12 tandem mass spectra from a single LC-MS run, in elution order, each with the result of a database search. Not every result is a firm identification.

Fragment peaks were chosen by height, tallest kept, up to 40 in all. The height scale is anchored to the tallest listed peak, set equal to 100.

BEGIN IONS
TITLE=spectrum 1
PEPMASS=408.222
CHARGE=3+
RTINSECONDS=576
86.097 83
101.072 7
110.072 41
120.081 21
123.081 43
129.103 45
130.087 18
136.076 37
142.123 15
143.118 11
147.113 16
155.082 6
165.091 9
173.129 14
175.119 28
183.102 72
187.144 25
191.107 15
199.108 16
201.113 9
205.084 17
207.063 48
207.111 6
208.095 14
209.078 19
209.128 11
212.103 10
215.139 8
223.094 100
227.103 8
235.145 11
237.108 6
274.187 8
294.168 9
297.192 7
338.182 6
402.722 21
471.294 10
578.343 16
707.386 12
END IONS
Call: RHHTGYPGGLK (55%)
Neutral mass: 1221.644 Da
Fragment annotation:
m/z 86.10: immonium L/I
m/z 110.07: immonium H
m/z 129.10: y1-H2O
m/z 130.09: y1-NH3
m/z 136.08: immonium Y
m/z 147.11: y1
m/z 207.11: b3-H2O++
m/z 212.10: internal PGG
m/z 294.17: b2
m/z 471.29: y5

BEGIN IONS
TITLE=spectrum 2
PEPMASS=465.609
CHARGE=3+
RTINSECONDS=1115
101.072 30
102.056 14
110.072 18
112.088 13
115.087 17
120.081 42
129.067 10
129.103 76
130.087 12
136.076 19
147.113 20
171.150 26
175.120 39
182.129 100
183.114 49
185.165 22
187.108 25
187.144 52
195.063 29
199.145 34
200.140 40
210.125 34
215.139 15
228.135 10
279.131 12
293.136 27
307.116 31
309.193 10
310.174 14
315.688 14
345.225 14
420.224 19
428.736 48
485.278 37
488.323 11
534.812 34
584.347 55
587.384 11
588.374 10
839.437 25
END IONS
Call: QVVVIPERELGR (99%)
Modified residues: none
Calculated monoisotopic mass: 1393.8041 Da
Explained intensity: 40%
Neutral mass: 1393.805 Da
Specificity: one end was not made by the enzyme
Fragment annotation:
m/z 101.07: a1
m/z 102.06: immonium E
m/z 112.09: immonium R-NH3
m/z 175.12: y1
m/z 200.14: a2
m/z 210.13: b2-H2O
m/z 228.14: b2
m/z 309.19: b3-H2O
m/z 310.17: b3-NH3
m/z 315.69: y5++
m/z 345.23: y3
m/z 420.22: y7-NH3++
m/z 428.74: y7++
m/z 485.28: y8++
m/z 534.81: y9++
m/z 584.35: y10++
m/z 839.44: y7-NH3

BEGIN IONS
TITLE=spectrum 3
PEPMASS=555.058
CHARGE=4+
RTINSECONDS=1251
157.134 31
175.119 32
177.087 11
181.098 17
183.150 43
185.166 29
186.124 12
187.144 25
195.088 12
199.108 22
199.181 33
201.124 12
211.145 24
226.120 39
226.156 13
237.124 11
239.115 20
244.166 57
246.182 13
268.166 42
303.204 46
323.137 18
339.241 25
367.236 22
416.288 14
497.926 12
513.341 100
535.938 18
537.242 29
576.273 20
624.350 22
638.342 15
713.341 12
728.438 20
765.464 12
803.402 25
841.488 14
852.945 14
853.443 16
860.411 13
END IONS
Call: [+27.9949]-VADKQIRIEGHTDNVPIGVK (30%)
Neutral mass: 2216.203 Da
Fragment annotation:
m/z 181.10: b2-H2O
m/z 199.11: b2
m/z 246.18: y2
m/z 268.17: internal PIG
m/z 303.20: y3
m/z 367.24: internal VPIG
m/z 416.29: y4
m/z 497.93: b13+++
m/z 513.34: y5
m/z 535.94: b14+++
m/z 638.34: b11++
m/z 803.40: b14++
m/z 841.49: y8
m/z 852.95: b15++
m/z 853.44: b15++ iso1

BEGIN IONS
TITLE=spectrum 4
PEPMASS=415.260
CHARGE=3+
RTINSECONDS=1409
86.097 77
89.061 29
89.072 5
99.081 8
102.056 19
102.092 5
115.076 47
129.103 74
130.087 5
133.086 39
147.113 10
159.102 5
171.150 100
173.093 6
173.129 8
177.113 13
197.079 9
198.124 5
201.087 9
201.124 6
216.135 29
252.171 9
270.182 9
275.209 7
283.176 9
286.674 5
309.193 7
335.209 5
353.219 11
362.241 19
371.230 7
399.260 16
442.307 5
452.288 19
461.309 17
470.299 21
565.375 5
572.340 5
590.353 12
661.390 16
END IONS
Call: [+27.9949]-IKTVIAEVSKK (90%)
Modified residues: formylation on the N-terminus
Calculated monoisotopic mass: 1242.7547 Da
Explained intensity: 51%
Neutral mass: 1242.758 Da
Fragment annotation:
m/z 86.10: immonium L/I
m/z 102.06: immonium E
m/z 129.10: y1-H2O
m/z 130.09: y1-NH3
m/z 147.11: y1
m/z 177.11: b3-H2O++
m/z 252.17: b2-H2O
m/z 270.18: b2
m/z 275.21: y2
m/z 286.67: y5-H2O++
m/z 353.22: b3-H2O
m/z 362.24: y3
m/z 371.23: b3
m/z 442.31: a4
m/z 452.29: b4-H2O
m/z 461.31: y4
m/z 470.30: b4
m/z 565.38: b5-H2O
m/z 572.34: y5-H2O
m/z 590.35: y5
m/z 661.39: y6

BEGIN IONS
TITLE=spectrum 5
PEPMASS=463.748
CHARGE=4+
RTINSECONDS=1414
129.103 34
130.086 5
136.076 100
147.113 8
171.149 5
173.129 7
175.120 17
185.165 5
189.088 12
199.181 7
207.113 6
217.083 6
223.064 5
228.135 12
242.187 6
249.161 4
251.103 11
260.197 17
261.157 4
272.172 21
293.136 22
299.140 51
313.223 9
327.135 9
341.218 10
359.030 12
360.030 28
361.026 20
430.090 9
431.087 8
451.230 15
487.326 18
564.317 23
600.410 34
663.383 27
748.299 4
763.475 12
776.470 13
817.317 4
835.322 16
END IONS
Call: LSEEDRW[+31.9898]KLVLFER (35%)
Neutral mass: 1850.963 Da
Fragment annotation:
m/z 173.13: a2
m/z 175.12: y1
m/z 451.23: y3
m/z 564.32: y4
m/z 663.38: y5
m/z 776.47: y6

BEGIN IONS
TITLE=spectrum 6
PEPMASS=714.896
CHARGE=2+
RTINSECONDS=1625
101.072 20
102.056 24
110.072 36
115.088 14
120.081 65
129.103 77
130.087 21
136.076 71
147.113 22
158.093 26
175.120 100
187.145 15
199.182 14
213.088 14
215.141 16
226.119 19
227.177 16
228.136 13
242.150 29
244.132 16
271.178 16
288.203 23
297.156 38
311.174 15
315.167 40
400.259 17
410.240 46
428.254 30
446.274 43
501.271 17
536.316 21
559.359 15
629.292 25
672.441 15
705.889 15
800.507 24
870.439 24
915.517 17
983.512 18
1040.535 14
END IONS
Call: [+27.9949]-LSERDQLIGTLR (85%)
Modified residues: formylation on the N-terminus
Calculated monoisotopic mass: 1427.7732 Da
Explained intensity: 43%
Neutral mass: 1427.777 Da
Fragment annotation:
m/z 101.07: immonium Q
m/z 102.06: immonium E
m/z 158.09: y1-NH3
m/z 175.12: y1
m/z 271.18: y2-NH3
m/z 288.20: y2
m/z 428.25: y4-H2O
m/z 446.27: y4
m/z 536.32: y9++
m/z 559.36: y5
m/z 629.29: b5
m/z 672.44: y6
m/z 705.89: precursor-H2O++
m/z 800.51: y7
m/z 870.44: b7
m/z 915.52: y8
m/z 983.51: b8
m/z 1040.54: b9

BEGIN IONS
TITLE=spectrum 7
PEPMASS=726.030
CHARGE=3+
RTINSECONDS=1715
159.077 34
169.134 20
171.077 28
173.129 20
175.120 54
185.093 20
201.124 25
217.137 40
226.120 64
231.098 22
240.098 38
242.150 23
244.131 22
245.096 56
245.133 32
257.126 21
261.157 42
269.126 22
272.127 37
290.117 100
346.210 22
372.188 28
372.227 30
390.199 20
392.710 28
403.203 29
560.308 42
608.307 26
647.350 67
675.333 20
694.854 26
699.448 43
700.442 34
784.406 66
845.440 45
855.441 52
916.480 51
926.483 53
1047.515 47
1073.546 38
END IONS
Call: STTEQQLSDLFAAHGSVASAR (90%)
Modified residues: none
Calculated monoisotopic mass: 2175.0556 Da
Explained intensity: 36%
Neutral mass: 2175.068 Da
Specificity: one end was not made by the enzyme
Fragment annotation:
m/z 171.08: b2-H2O
m/z 175.12: y1
m/z 226.12: internal GSV-H2O
m/z 244.13: internal GSV
m/z 272.13: b3-H2O
m/z 392.71: y8++
m/z 647.35: y7
m/z 694.85: y14++
m/z 784.41: y8
m/z 855.44: y9
m/z 926.48: y10
m/z 1073.55: y11

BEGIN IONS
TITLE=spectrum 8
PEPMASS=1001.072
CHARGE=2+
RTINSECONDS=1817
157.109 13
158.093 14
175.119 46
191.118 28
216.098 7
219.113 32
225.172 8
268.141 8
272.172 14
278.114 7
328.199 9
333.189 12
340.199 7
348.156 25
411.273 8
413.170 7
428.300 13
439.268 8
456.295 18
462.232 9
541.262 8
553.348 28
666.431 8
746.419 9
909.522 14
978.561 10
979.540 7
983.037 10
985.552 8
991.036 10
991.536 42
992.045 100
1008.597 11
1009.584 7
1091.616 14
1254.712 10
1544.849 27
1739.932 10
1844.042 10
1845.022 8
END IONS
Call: RLSVPINEVFVGSTGVIGR selected as M+1 (90%)
Modified residues: none
Calculated monoisotopic mass: 1999.1215 Da
Explained intensity: 40%
Neutral mass: 2000.129 Da (M+1 peak)
Fragment annotation:
m/z 157.11: y1-H2O
m/z 158.09: y1-NH3
m/z 175.12: y1
m/z 328.20: y3-NH3
m/z 340.20: b3-NH3
m/z 428.30: a4
m/z 439.27: b4-NH3
m/z 456.30: b4
m/z 553.35: b5
m/z 666.43: b6
m/z 746.42: y8
m/z 909.52: b8
m/z 1008.60: b9
m/z 1091.62: y11
m/z 1254.71: b11
m/z 1544.85: y15
m/z 1844.04: y18

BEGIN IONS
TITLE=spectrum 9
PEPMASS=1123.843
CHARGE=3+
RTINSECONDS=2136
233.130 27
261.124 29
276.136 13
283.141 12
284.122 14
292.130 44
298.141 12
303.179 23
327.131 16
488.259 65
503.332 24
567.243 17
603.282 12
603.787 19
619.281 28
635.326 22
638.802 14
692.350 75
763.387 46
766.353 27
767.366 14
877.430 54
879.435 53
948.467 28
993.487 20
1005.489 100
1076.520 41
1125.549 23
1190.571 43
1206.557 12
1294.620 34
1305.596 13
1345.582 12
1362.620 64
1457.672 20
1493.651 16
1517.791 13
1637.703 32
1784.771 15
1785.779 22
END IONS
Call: [+57.0215]-KGNFDFINETAYQFGSMGDNAGANAGFGQQR (35%); else KGNFD[+57.0215]FINETAYQFGSMGDNAGANAGFGQQR (25%); else K[+57.0215]GNFDFINETAYQFGSMGDNAGANAGFGQQR (10%)
Neutral mass: 3368.507 Da
Fragment annotation for the first candidate:
m/z 276.14: internal QF
m/z 292.13: internal YQ
m/z 303.18: y2
m/z 488.26: y4
m/z 603.28: b10-H2O++
m/z 619.28: b5
m/z 635.33: y5
m/z 638.80: b11-H2O++
m/z 692.35: y6
m/z 763.39: y7
m/z 766.35: b6
m/z 877.43: y8
m/z 879.44: b7
m/z 948.47: y9
m/z 993.49: b8
m/z 1005.49: y10
m/z 1076.52: y11
m/z 1190.57: y12
m/z 1206.56: b10-NH3
m/z 1294.62: b11
m/z 1305.60: y13
m/z 1345.58: y14-NH3
m/z 1362.62: y14
m/z 1457.67: b12
m/z 1493.65: y15
m/z 1637.70: y17
m/z 1784.77: y18
m/z 1785.78: y18 iso1

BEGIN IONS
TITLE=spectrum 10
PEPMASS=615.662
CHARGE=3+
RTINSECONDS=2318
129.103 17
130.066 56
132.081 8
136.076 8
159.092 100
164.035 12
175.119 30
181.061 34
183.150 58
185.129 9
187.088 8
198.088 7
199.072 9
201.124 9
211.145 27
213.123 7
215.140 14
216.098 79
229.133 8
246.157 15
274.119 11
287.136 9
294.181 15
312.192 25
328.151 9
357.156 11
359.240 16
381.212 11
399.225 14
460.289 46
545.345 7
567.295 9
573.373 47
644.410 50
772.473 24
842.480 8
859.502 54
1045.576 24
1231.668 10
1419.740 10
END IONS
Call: SQPITSWWSQALTLAR (99%)
Modified residues: none
Calculated monoisotopic mass: 1843.9581 Da
Explained intensity: 78%
Neutral mass: 1843.964 Da
Specificity: one end was not made by the enzyme
Fragment annotation:
m/z 159.09: immonium W
m/z 175.12: y1
m/z 183.15: internal PI-CO
m/z 185.13: internal AL
m/z 198.09: b2-H2O
m/z 199.07: b2-NH3
m/z 211.15: internal PI
m/z 215.14: internal IT
m/z 216.10: b2
m/z 229.13: y2-NH3
m/z 246.16: y2
m/z 274.12: internal SW
m/z 287.14: internal SQA
m/z 294.18: internal PIT-H2O
m/z 312.19: internal PIT
m/z 359.24: y3
m/z 399.23: internal PITS
m/z 460.29: y4
m/z 573.37: y5
m/z 644.41: y6
m/z 772.47: y7
m/z 842.48: y8-NH3
m/z 859.50: y8
m/z 1045.58: y9
m/z 1231.67: y10
m/z 1419.74: y12

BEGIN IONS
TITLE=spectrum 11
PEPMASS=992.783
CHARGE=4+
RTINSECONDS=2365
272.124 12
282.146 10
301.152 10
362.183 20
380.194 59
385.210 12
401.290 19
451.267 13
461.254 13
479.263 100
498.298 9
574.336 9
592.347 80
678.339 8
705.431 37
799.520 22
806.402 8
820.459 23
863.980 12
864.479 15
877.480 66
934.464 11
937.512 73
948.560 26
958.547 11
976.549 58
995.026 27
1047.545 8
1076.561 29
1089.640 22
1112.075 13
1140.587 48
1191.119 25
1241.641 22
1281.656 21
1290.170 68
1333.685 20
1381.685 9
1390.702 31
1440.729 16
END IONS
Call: [+27.9949]-HTLVLIDGVIVNSPTTGAYDFGNLTAENIDRIEILR (90%)
Modified residues: formylation on the N-terminus
Calculated monoisotopic mass: 3967.0691 Da
Explained intensity: 94%
Neutral mass: 3967.103 Da
Fragment annotation:
m/z 272.12: internal DGV
m/z 301.15: internal VNS
m/z 362.18: b3-H2O
m/z 380.19: b3
m/z 385.21: internal IDGV
m/z 401.29: y3
m/z 451.27: a4
m/z 461.25: b4-H2O
m/z 479.26: b4
m/z 574.34: b5-H2O
m/z 592.35: b5
m/z 705.43: b6
m/z 799.52: y6
m/z 820.46: b7
m/z 863.98: y15++
m/z 864.48: b17-H2O++
m/z 877.48: b8
m/z 937.51: y16++
m/z 948.56: a9
m/z 958.55: b9-H2O
m/z 976.55: b9
m/z 995.03: y17++
m/z 1076.56: y18++
m/z 1089.64: b10
m/z 1112.08: y19++
m/z 1140.59: y20++
m/z 1191.12: y21++
m/z 1241.64: y22++
m/z 1281.66: y23-NH3++
m/z 1290.17: y23++
m/z 1333.69: y24++
m/z 1381.69: y25-H2O++
m/z 1390.70: y25++

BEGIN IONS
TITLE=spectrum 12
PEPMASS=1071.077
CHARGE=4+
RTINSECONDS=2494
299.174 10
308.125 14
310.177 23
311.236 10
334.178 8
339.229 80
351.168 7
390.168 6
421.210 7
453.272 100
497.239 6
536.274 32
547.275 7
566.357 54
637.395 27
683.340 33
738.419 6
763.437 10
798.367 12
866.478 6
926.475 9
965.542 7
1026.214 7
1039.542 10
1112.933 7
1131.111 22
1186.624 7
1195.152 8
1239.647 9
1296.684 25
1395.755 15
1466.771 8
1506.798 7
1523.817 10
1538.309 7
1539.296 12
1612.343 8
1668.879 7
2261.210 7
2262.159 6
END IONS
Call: LLIN[+0.9840]LASGYLFGSGEDQLKPAGAEALKQVGSILKDFPEYK (35%); else LLINLASGYLFGSGEDQ[+0.9840]LKPAGAEALKQVGSILKDFPEYK (35%); else LLINLASGYLFGSGEDQLKPAGAEALKQVGSILKDFPEYK selected as M+1 (10%)
Neutral mass: 4280.279 Da
Fragment annotation for the first candidate:
m/z 308.13: internal SGY
m/z 310.18: y2
m/z 334.18: internal GYL
m/z 390.17: internal PEY
m/z 421.21: y3-H2O
m/z 497.24: internal PAGAEA
m/z 536.27: y4
m/z 683.34: y5
m/z 798.37: y6
m/z 926.48: y7
m/z 1039.54: y8
m/z 1131.11: y21++
m/z 1186.62: y22-NH3++
m/z 1195.15: y22++
m/z 1239.65: y10
m/z 1296.68: y11
m/z 1395.76: y12
m/z 1506.80: y13-NH3
m/z 1523.82: y13
m/z 1538.31: y29++
m/z 2261.21: y21

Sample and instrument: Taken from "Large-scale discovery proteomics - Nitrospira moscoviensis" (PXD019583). The sample is from Nitrospira moscoviensis. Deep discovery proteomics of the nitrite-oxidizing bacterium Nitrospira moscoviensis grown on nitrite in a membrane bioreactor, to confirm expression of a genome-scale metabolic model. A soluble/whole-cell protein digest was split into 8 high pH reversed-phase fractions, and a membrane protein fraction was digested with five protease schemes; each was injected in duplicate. Conditions of this sample: strain: M-1; genome: NZ_CP011801.1; material: cells; medium: NOB mineral salts medium with nitrite; setting: membrane bioreactor, steady state; extract: membrane protein fraction (DDM solubilised). The proteins underwent trypsin digestion. The instrument used was Q Exactive.